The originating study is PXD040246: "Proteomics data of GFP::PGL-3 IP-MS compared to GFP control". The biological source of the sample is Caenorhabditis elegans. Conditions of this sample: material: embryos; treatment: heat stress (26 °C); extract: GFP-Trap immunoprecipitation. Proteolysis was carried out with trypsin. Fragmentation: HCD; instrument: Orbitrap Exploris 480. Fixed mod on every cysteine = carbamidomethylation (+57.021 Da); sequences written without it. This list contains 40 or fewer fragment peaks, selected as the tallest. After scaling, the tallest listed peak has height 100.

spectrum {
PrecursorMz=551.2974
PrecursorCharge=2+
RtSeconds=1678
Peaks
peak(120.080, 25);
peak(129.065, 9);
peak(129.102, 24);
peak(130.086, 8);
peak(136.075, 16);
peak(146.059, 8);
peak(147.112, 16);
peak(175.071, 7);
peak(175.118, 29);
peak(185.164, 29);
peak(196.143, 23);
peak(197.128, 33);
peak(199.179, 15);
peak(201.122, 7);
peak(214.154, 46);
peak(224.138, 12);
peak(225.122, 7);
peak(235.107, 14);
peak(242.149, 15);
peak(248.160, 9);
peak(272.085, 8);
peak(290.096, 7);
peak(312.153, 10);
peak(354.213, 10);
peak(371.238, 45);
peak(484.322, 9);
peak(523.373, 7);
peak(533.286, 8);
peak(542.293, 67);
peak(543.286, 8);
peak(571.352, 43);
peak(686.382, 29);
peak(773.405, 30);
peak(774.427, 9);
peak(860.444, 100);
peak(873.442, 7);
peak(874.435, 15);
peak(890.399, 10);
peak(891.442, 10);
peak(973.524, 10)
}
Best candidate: QLSSDSLPVR
Certainty: high
PTMs: none
Formula: C46H80N14O17
Share of listed intensity explained: 66%
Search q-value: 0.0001
Taxon: Caenorhabditis elegans
Marked peaks:
175.071,internal SS
175.118,y1
197.128,internal PV
201.122,internal LS
214.154,a2
224.138,b2-H2O
225.122,b2-NH3
242.149,b2
272.085,internal SSD-H2O
290.096,internal SSD
312.153,b3-NH3
354.213,y3-NH3
371.238,y3
484.322,y4
542.293,precursor-H2O++
571.352,y5
686.382,y6
773.405,y7
860.444,y8
973.524,y9